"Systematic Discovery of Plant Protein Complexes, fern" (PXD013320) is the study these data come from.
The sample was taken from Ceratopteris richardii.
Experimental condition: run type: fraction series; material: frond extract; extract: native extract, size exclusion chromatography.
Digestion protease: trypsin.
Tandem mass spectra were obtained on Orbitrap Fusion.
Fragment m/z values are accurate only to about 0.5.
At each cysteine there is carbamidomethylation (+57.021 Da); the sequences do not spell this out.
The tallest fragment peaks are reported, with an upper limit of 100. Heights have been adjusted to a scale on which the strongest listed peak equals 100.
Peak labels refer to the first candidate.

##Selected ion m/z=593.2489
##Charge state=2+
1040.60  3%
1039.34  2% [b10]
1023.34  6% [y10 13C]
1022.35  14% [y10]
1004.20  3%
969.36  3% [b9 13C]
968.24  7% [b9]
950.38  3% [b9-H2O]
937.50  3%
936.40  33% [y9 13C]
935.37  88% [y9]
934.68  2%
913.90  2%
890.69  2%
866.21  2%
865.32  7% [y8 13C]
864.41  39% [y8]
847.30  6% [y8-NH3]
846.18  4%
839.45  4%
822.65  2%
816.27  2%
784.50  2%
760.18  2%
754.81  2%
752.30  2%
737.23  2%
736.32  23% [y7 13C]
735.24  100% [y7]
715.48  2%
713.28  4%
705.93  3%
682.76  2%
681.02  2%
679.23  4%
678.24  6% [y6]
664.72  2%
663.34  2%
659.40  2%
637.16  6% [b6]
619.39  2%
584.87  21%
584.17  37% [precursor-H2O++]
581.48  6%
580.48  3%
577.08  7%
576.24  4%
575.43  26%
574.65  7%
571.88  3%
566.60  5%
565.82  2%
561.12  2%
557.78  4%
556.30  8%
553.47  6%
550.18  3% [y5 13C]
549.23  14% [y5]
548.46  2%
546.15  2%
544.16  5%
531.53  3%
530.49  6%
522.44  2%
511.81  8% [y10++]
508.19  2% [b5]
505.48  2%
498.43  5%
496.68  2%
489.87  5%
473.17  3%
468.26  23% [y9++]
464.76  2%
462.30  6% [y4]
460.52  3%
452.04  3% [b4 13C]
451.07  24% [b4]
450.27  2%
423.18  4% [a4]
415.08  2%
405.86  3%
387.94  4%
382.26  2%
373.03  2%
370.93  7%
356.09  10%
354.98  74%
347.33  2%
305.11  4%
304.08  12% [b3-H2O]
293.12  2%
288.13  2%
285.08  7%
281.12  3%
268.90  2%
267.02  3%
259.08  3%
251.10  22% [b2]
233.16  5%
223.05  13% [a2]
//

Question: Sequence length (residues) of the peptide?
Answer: It contains 11 residues.

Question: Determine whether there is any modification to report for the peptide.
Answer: No modification to report.

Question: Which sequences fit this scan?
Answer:
* YSAEGESDEAK [99%]

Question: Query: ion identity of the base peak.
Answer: mz=735.24; ion=y7; description=the last 7 residues (GESDEAK), charge 1+

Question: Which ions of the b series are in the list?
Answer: b2, b4, b5, b6, b9 and b10.